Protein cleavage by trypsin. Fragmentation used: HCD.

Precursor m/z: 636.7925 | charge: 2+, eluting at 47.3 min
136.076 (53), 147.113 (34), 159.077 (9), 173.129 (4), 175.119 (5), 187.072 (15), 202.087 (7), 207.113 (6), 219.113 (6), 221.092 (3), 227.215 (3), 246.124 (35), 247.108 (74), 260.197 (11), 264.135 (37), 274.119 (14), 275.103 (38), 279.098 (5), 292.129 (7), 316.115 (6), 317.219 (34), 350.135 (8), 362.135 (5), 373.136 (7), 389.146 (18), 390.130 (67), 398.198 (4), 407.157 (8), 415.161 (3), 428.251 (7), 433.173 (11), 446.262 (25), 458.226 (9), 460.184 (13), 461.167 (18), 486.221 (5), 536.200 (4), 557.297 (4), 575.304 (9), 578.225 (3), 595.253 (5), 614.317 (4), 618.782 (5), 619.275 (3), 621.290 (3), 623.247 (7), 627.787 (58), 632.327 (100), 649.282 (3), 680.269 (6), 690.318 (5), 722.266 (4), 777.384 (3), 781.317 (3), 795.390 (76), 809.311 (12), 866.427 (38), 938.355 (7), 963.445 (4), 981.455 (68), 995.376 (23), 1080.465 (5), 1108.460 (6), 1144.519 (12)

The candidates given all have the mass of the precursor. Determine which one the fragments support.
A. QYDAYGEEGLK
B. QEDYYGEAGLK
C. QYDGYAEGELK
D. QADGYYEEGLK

QYDAYGEEGLK (A). Matched b and y ions: 13 for A, 6 for B, 9 for C and 6 for D.

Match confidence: 99%
Assignments:
632.33 y6
795.39 y7
981.46 y9
390.13 b3-NH3
627.79 prec-H2O 2+
136.08 imm. Y
275.10 b2-NH3
866.43 y8
264.14 a2
147.11 y1
317.22 y3
446.26 y4
995.38 b9-H2O
389.15 b3-H2O
461.17 b4-NH3
187.07 int(DA)
274.12 b2-H2O
460.18 b4-H2O
809.31 b7-H2O
1144.52 y10
260.20 y2
159.08 int(DA-CO)
575.30 y5
350.14 int(YDA)
407.16 b3
373.14 int(GEEG)
623.25 b5-H2O
938.36 b8-H2O
428.25 y4-H2O
292.13 b2
1108.46 b10-H2O
316.12 int(GEE)
680.27 b6-H2O
279.10 int(YD)
398.20 y7 2+
614.32 y6-H2O
557.30 y5-H2O
963.45 y9-H2O
777.38 y7-H2O
221.09 int(YG)